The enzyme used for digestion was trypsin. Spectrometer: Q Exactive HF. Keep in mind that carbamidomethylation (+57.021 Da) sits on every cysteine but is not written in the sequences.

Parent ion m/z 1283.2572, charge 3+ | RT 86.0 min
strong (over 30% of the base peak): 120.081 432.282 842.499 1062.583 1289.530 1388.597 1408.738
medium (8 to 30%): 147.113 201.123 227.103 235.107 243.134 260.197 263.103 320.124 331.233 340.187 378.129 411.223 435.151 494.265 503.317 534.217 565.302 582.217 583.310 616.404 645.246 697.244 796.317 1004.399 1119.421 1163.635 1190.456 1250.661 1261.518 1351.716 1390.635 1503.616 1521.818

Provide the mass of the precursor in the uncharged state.
3846.750 Da, calculated as (m/z − 1.00728) × 3.

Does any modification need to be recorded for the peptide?
No modification to report.

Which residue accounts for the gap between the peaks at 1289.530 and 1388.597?
The residue matching the gap of 99.067 is valine (V), residue mass 99.068.

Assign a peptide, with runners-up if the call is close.
1. DDEERPFDDAVVDGFDFDIELGTSTGYPELATALK (99%)

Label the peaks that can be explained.
120.081 imm(F), 147.113 y_1, 227.103 int PE, 235.107 int FD-CO, 243.134 int IE, 260.197 y_2, 263.103 int FD, 320.124 int DGF, 331.233 y_3, 340.187 int PEL, 378.129 int FDD, 411.223 int PELA, 432.282 y_4, 435.151 int DGFD, 503.317 y_5, 583.310 int PELATA, 616.404 y_6, 645.246 b_5, 842.499 y_8, 1004.399 b_8, 1062.583 y_10, 1119.421 b_9, 1163.635 y_11, 1190.456 b_10, 1250.661 y_12, 1289.530 b_11, 1351.716 y_13, 1388.597 b_12, 1408.738 y_14, 1503.616 b_13, 1521.818 y_15

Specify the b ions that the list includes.
b5, b8, b9, b10, b11, b12 and b13.

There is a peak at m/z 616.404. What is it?
The signal at m/z 616.404 is annotated y_6: the last 6 residues (LATALK), charge 1+.

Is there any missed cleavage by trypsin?
No site was missed.

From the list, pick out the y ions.
y1, y2, y3, y4, y5, y6, y8, y10, y11, y12, y13, y14 and y15.